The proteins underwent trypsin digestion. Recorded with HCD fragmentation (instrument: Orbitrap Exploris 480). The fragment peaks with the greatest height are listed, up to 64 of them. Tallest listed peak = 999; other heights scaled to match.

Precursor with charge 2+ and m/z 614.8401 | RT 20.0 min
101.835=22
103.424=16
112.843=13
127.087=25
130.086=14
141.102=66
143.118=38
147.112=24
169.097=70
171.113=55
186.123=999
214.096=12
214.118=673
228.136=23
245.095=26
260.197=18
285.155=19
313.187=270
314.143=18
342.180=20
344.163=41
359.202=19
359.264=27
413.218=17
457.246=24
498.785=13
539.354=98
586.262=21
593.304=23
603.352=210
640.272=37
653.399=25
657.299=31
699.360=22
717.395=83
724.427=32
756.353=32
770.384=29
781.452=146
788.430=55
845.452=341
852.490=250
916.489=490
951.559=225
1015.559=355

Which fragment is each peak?
a2 = 186.123 | b2 = 214.118 | y9 = 916.489 | y10 = 1015.559 | y8 = 845.452 | b3 = 313.187 | y9-CH4SO = 852.490 | y10-CH4SO = 951.559 | y5 = 603.352 | y8-CH4SO = 781.452 | y5-CH4SO = 539.354 | y6 = 717.395 | y7 = 788.430 | int VA = 171.113 | int PM[Oxidation]V = 344.163 | int VA-CO = 143.118 | y3 = 359.264 | int PM[Oxidation] = 245.095 | y6-CH4SO = 653.399 | int PM[Oxidation]VL = 457.246 | y1 = 147.112 | int VAG = 228.136 | y6^2 = 359.202 | int AGAN = 314.143 | y2 = 260.197 | y1-NH3 = 130.086

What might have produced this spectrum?
1. NVVAGANPM[Oxidation]VLK | high

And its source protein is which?
Chaperonin GroEL (groL, A0A4P9CBZ7), residues 105 to 116.

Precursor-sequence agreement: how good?
Using the theoretical m/z of 614.8395, one obtains an error of +0.9 ppm.

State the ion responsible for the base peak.
What appears at m/z 186.123 is a2, namely the first 2 residues (NV), charge 1+, minus CO.